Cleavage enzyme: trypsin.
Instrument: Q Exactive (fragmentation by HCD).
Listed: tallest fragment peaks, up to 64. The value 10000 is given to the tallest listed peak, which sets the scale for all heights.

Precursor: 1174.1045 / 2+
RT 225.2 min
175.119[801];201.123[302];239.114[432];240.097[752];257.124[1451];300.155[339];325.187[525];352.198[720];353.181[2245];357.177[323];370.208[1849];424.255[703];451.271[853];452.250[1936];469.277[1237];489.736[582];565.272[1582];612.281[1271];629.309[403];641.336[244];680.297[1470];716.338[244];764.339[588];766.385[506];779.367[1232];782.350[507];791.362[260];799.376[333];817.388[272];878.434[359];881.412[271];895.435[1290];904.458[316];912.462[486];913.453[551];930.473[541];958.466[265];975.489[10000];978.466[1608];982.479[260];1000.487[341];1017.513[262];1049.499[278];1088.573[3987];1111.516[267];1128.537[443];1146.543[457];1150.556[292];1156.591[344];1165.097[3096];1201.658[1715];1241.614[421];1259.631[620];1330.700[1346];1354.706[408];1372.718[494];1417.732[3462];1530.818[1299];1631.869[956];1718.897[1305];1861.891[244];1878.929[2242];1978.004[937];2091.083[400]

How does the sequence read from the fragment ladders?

The uncharged mass of the precursor at m/z 1174.1045 (2+) is 2346.194 Da.

y series | from C-terminus | start H2O + H+ (19.018):
y1 175.119: +156.101 = R
y(n) 565.272: +390.153 = unidentified residues
y(n) 680.297: +115.025 = D
y(n) 779.367: +99.070 = V
y(n) 878.434: +99.067 = V
y(n) 975.489: +97.055 = P
y(n) 1088.573: +113.084 = L/I
y(n) 1201.658: +113.085 = L/I
y(n) 1330.700: +129.042 = E
y(n) 1417.732: +87.032 = S
y(n) 1530.818: +113.086 = L/I
y(n) 1631.869: +101.051 = T
y(n) 1718.897: +87.028 = S
y(n) 1878.929: +160.032 = C(+57.02)
y(n) 1978.004: +99.075 = V
y(n) 2091.083: +113.079 = L/I
MH+ exceeds the last y ion by 256.12, corresponding to a mass that would fit Q + Q

We read the b series from the N-terminus, starting from a proton (1.007):
b2 257.124: +256.117 = a mass that would fit Q + Q
b3 370.208: +113.084 = L/I
b4 469.277: +99.069 = V
b5 629.309: +160.032 = C(+57.02)
b6 716.338: +87.029 = S
b7 817.388: +101.050 = T
b8 930.473: +113.085 = L/I
b9 1017.513: +87.040 = S
b10 1146.543: +129.030 = E
b11 1259.631: +113.088 = L/I
b12 1372.718: +113.087 = L/I

Reading, N- to C-terminus: {256.117}LVC[+57.0215]STLSELLPVVD{390.153}R (unresolved stretches are given as masses). L is written for L/I.

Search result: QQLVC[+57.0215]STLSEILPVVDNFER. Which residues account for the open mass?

256.117: QQ, 256.117 by calculation
390.153: NFE, 390.154 by calculation
Total: 2346.189 Da calculated, 2346.194 Da from the precursor.

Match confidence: 0.99
Peak identities:
- y8, 975.489
- y9, 1088.573
- y12, 1417.732
- precursor-H2O 2+, 1165.097
- b3-NH3, 353.181
- y16, 1878.929
- b4-NH3, 452.250
- b3, 370.208
- y10, 1201.658
- y4, 565.272
- y5, 680.297
- b2, 257.124
- y11, 1330.700
- y15, 1718.897
- y13, 1530.818
- b5-NH3, 612.281
- b4, 469.277
- y6, 779.367
- y14, 1631.869
- y17, 1978.004
- b4-H2O, 451.271
- y1, 175.119
- b2-NH3, 240.097
- b3-H2O, 352.198
- b11, 1259.631
- b8-NH3, 913.453
- b8, 930.473
- b12, 1372.718
- b8-H2O, 912.462
- b10, 1146.543
- b10-H2O, 1128.537
- b2-H2O, 239.114
- b11-H2O, 1241.614
- b12-H2O, 1354.706
- b5, 629.309
- y18, 2091.083
- y7, 878.434
- b7-H2O, 799.376
- internal-LS, 201.123
- b7, 817.388
- y8-NH3, 958.466
- b9, 1017.513
- y16-NH3, 1861.891
- b6, 716.338